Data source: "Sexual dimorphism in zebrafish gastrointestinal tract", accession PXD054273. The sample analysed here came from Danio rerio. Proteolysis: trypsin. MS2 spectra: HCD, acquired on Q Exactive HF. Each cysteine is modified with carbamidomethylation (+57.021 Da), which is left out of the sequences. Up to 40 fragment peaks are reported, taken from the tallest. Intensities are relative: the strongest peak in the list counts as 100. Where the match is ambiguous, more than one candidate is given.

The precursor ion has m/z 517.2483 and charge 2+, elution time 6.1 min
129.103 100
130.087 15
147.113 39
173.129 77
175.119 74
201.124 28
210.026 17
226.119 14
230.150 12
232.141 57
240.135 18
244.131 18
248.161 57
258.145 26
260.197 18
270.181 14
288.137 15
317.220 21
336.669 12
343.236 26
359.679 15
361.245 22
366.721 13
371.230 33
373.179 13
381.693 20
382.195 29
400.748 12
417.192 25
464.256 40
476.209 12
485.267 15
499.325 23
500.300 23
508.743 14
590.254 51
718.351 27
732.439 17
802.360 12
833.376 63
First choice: SLDKNEDGR (confidence 99%)
PTMs: none
Formula: C40H68N14O18
Calculated monoisotopic mass: 1032.4836 Da
Mass error: -1.5 ppm
Explained intensity: 39%
Bond coverage: 6 of 8
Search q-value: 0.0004
Protein: Mitochondrial adenyl nucleotide antiporter SLC25A24 (slc25a24, Q66L49)
Location: 98-106
Protein's organism: Danio rerio
Observed mass: 1032.482 Da
Order taken from the database: S1-L2, E6-D7
Fragment assignments:
mz,ion
175.119,y1+
232.141,y2+
476.209,y4+
590.254,y5+
718.351,y6+
359.679,y6++
833.376,y7+
417.192,y7++
201.124,b2+
802.360,b7+
173.129,a2+